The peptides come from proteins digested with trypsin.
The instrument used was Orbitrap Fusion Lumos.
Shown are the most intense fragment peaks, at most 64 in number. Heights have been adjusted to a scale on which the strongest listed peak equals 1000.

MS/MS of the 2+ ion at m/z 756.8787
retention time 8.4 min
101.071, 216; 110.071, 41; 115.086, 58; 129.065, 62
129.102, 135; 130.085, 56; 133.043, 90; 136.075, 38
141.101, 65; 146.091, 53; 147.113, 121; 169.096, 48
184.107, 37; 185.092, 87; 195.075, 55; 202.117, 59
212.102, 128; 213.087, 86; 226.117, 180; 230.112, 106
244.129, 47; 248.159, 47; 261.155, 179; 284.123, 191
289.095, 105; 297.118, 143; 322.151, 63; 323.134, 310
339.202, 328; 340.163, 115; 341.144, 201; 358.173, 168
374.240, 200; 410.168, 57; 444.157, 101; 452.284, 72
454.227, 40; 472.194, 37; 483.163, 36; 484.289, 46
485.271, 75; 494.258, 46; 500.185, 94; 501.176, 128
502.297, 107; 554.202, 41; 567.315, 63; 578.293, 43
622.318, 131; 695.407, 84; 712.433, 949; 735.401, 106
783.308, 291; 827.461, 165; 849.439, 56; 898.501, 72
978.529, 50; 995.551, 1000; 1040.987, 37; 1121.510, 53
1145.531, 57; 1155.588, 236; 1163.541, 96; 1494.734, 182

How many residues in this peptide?
Length: 13 residues.

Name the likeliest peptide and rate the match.
1) QTQC(+57.02)PADPLQLNK, very high, 99%

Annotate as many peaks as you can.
{"147.113": "y1", "261.155": "y2", "374.240": "y3", "502.297": "y4", "712.433": "y6", "827.461": "y7", "898.501": "y8", "995.551": "y9", "1155.588": "y10", "578.293": "y10++", "230.112": "b2", "358.173": "b3", "129.102": "y1-H2O", "130.085": "y1-NH3", "244.129": "y2-NH3", "484.289": "y4-H2O", "485.271": "y4-NH3", "695.407": "y6-NH3", "978.529": "y9-NH3", "212.102": "b2-H2O", "213.087": "b2-NH3", "340.163": "b3-H2O", "341.144": "b3-NH3", "500.185": "b4-H2O", "501.176": "b4-NH3", "783.308": "b7-H2O", "1121.510": "b10-H2O", "101.071": "a1", "202.117": "a2", "141.101": "internal PA-CO", "169.096": "internal PA", "284.123": "internal PAD", "289.095": "internal QC(+57.02)", "339.202": "internal PLQ", "444.157": "internal C(+57.02)PAD", "452.284": "internal PLQL", "454.227": "internal DPLQ", "494.258": "internal PADPL", "622.318": "internal PADPLQ", "133.043": "imm(C(cam))"}

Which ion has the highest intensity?
It is y9 at m/z 995.551: the last 9 residues (PADPLQLNK), charge 1+.